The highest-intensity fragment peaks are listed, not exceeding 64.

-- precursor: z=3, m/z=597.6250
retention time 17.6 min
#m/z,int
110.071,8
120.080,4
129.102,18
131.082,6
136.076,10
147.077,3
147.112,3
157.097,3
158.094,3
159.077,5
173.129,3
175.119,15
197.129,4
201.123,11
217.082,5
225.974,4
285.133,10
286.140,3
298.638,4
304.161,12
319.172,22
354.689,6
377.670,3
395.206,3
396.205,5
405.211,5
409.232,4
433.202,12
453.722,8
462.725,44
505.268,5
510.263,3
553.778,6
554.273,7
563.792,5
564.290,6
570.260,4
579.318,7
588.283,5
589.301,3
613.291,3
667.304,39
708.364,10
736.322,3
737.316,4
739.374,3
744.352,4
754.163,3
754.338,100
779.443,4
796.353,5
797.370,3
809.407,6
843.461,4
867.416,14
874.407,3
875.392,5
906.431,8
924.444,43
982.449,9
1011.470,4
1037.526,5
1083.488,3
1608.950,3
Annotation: y1 +R (175.119), y2 +E (304.161), y3 +E (433.202), y4^2 +Y (298.638), y5 +A (667.304), y6 +S (754.338), y6^2 (377.670), y7 +I (867.416), y8 +D (982.449), y9 +T (1083.488), b3 +KHE (395.206), b5 +AI (579.318), b6 +E (708.364), b6^2 (354.689), b7 +T (809.407), b7^2 (405.211), b8 +D (924.444), b8^2 (462.725), b9 +I (1037.526), b13^2 (744.352), y1-NH3 (158.094), y6-H2O (736.322), y6-NH3 (737.316), b7-H2O^2 (396.205), b8-H2O (906.431), b8-H2O^2 (453.722), b9-H2O^2 (510.263), b10-H2O^2 (553.778), b10-NH3^2 (554.273), b11-H2O^2 (589.301), internal SA-CO (131.082), internal SA (159.077), internal IS-CO (173.129), internal IS (201.123), internal TD (217.082), H immonium (110.071), Y immonium (136.076)
Possible sequences:
1. KHEAIETDISAYEER (99%)
Modified residues: none
Formula: C76H119N21O29
Monoisotopic mass: 1789.8483 Da
Error: +2.7 ppm
Bonds covered: 11 of 14
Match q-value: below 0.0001

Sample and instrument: Source species: Scophthalmus maximus. Experimental condition: material: liver lipid droplets; time: 48 hours post-injection; treatment: PBS injection (control). Protease for the digest: trypsin. Acquisition: HCD on Q Exactive HF.